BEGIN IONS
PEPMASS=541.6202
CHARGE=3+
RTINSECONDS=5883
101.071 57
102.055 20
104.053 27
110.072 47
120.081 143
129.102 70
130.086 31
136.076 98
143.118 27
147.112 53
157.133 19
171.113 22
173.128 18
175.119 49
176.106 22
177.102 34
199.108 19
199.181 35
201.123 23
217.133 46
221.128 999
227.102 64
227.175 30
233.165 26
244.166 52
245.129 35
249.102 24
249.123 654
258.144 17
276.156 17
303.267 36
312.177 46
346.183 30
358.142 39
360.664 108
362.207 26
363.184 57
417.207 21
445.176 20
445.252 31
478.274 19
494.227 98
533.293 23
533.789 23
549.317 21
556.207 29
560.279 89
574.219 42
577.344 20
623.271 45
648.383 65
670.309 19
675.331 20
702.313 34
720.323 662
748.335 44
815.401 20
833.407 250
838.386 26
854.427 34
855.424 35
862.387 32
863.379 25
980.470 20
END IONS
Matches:
#1 VGHAVLAINGMDVNGR	90%
Elemental formula: C68H115N23O21S
Calculated mass: 1621.8359 Da
Mass error: +1.8 ppm
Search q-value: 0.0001
Measured neutral mass: 1621.839 Da
Ions assigned:
mz,ion
104.053,imm(M)
110.072,imm(H)
129.102,a2
175.119,y1
346.183,y3
445.252,y4
560.279,y5
577.344,b6
648.383,b7
748.335,y7
862.387,y8
Another precursor seems to contribute: TFLPEMSEK, 2+, precursor 541.27. Ions: y1 147.112, b2 249.123, y2 276.156, b3 362.207, y3 363.184, y4 494.227, y5 623.271, y6 720.323, y7 833.407, y8 980.470

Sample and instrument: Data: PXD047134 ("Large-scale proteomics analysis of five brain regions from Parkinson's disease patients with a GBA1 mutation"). The sample was taken from Homo sapiens. Experimental condition: material: brain tissue; clinical group: idiopathic Parkinson's disease. Protease for the digest: trypsin. Spectra were recorded on Q Exactive HF using HCD fragmentation.